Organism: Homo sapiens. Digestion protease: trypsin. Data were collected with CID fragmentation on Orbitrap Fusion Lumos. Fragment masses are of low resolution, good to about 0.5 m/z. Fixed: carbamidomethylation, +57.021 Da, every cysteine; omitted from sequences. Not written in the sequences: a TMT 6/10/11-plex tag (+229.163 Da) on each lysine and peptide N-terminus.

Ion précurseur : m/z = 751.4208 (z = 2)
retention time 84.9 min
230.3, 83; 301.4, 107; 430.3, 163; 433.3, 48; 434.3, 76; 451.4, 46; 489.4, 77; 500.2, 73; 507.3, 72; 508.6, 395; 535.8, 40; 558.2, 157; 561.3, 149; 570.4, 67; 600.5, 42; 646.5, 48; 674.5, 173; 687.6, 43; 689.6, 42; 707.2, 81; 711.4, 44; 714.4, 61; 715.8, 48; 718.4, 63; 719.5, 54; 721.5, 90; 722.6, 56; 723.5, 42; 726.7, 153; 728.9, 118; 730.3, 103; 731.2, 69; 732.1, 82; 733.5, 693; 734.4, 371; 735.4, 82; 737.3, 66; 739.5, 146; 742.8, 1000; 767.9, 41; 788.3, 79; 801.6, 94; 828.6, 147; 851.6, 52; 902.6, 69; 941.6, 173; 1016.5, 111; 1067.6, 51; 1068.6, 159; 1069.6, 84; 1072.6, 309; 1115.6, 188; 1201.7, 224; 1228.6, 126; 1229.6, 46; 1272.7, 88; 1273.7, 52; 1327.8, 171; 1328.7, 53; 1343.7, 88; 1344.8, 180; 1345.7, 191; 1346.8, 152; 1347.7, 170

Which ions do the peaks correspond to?
600.5 → y5
714.4 → y6 +N
828.6 → y7 +N
941.6 → y8 +I
1072.6 → y9 +M
1201.7 → y10 +E
301.4 → b1 +A
430.3 → b2 +E
561.3 → b3 +M
674.5 → b4 +I
788.3 → b5 +N
902.6 → b6 +N
1016.5 → b7 +N
1115.6 → b8 +V
1228.6 → b9 +I
1327.8 → b10 +V
646.5 → a4
742.8 → prec-H2O^2+
1229.6 → b9 M+1
1328.7 → b10 M+1

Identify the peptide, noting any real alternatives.
AEMINNNVIVR (confident, 99%)

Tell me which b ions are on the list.
b1, b2, b3, b4, b5, b6, b7, b8, b9 and b10.